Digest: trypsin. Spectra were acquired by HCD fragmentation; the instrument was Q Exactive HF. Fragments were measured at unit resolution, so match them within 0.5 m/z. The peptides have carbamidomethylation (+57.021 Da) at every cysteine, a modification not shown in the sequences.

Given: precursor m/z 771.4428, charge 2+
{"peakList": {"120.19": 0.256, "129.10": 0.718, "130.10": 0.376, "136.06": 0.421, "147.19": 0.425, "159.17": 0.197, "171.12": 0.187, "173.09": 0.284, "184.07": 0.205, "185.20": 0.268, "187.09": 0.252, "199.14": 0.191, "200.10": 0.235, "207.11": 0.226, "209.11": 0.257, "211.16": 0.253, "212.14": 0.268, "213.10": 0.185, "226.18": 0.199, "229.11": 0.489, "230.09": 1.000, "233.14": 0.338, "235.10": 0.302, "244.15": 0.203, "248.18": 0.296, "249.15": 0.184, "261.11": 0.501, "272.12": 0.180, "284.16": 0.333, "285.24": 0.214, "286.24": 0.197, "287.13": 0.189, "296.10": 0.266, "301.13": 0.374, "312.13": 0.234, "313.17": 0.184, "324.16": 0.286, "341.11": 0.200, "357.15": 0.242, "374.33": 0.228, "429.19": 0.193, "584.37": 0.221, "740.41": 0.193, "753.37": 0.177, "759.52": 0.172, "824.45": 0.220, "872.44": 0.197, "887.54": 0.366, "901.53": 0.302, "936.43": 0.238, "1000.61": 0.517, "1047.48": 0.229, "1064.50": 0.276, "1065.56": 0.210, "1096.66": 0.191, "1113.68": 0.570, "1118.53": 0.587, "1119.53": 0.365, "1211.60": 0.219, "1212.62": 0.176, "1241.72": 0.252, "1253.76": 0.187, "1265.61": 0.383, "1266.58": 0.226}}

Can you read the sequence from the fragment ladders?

Converting the precursor at m/z 771.4428 (2+) to neutral mass gives 1540.871 Da.

For the y series, read from the C-terminus and start from water plus a proton (19.018):
y1 147.19: +128.17 = K/Q
y2 261.11: +113.92 = N
y3 374.33: +113.22 = L/I
y5 584.37: +210.04 = a gap, perhaps L/I + P
y6 740.41: +156.04 = R
y7 887.54: +147.13 = F
y8 1000.61: +113.07 = L/I
y9 1113.68: +113.07 = L/I
y10 1241.72: +128.04 = K/Q
Last y -> MH+ (whole peptide): 300.16 = a gap, perhaps H + Y, or N + W

For the b series, read from the N-terminus and start from a proton (1.007):
b2 173.09: +172.08 = a gap, perhaps A + T, or D + G
b3 230.09: +57.00 = G
b4 301.13: +71.04 = A
b5 429.19: +128.06 = K/Q

From these steps alone: <172.08>GA(K/Q)LLFR<210.04>LN(K/Q). I and L are not distinguished.

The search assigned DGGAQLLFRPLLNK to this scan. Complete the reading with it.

172.08 Da is DG, whose residues add up to 172.048.
210.04 Da is PL, whose residues add up to 210.137.
Total: 1540.873 Da calculated, 1540.871 Da from the precursor.

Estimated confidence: high, 99%
Identified fragments:
147.19,y1
261.11,y2
374.33,y3
584.37,y5
740.41,y6
887.54,y7
1000.61,y8
1113.68,y9
1241.72,y10
173.09,b2
230.09,b3
301.13,b4
429.19,b5
129.10,y1-H2O
244.15,y2-NH3
357.15,y3-NH3
1096.66,y9-NH3
212.14,b3-H2O
1253.76,a12
120.19,imm F